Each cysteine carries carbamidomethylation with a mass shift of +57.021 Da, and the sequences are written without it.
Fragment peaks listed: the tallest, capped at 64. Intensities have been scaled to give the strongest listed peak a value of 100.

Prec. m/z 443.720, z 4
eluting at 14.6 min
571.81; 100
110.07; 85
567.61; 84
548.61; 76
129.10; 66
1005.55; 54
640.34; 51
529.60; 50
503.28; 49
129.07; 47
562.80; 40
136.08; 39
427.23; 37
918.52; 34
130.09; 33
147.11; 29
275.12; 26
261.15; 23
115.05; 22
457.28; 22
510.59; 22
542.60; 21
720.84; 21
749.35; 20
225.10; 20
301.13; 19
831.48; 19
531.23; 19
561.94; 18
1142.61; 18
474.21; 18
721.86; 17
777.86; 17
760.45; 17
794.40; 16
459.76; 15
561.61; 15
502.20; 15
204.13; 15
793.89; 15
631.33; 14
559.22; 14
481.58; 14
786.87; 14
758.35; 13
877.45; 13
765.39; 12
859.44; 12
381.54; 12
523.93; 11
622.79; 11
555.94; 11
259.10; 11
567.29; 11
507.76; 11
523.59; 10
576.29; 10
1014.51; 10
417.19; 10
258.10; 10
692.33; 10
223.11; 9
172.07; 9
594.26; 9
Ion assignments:
- imm. H, 110.07
- internal-GG, 115.05
- b2, 129.07
- y1-H2O, 129.10
- y1-NH3, 130.09
- imm. Y, 136.08
- y1, 147.11
- internal-GGG, 172.07
- y2, 204.13
- b4-H2O, 225.10
- internal-GGGS, 259.10
- y3, 261.15
- internal-HH, 275.12
- internal-YH, 301.13
- y11+++, 381.54
- y12+++, 427.23
- y5, 457.28
- y9++, 459.76
- y13+++, 481.58
- y10++, 503.28
- y14+++, 510.59
- y15+++, 529.60
- y16+++, 548.61
- y11-H2O++, 562.80
- y17+++, 567.61
- y11++, 571.81
- y12-H2O++, 631.33
- y12++, 640.34
- y7, 760.45
- y14++, 765.39
- y15++, 793.89
- y15++ M+1, 794.40
- y8, 831.48
- y9, 918.52
- y10, 1005.55
- y11, 1142.61
Proposed sequence: AGGGSYHHSSAFRPVGGK (confidence 99%)
Modified residues: none
Molecular formula: C77H114N26O23
Matched intensity: 76%
Order not shown by the fragments: F12-R13, P14-V15

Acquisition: The sample: run type: standard. How were the ions fragmented? By HCD. The peptides are synthetic standards.